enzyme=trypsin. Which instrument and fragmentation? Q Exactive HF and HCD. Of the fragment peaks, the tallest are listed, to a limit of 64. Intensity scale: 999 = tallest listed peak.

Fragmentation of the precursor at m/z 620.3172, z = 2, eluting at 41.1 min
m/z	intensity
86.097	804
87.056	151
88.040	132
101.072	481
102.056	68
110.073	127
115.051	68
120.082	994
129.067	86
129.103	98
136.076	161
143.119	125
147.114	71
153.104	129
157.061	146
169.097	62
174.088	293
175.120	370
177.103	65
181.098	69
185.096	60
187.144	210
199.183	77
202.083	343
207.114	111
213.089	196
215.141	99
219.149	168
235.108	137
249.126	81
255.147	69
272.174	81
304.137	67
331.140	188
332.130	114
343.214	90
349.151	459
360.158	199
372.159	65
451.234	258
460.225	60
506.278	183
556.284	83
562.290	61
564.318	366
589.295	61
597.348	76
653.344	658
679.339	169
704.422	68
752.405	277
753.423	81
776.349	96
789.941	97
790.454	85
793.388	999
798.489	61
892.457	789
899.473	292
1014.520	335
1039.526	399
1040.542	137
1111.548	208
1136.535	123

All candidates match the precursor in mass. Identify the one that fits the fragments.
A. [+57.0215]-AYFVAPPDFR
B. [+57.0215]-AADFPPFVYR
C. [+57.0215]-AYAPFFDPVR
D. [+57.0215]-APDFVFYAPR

Option D: [+57.0215]-APDFVFYAPR. Matched b and y ions by option: 4 for A, 4 for B, 5 for C and 11 for D.

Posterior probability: 90%
Identified fragments:
88.040: immonium D
101.072: a1
120.082: immonium F
129.067: b1
136.076: immonium Y
175.120: y1
255.147: y2-NH3
272.174: y2
343.214: y3
360.158: int(PDF)
506.278: y4
556.284: y9^2+
653.344: y5
752.405: y6
899.473: y7
1014.520: y8
1111.548: y9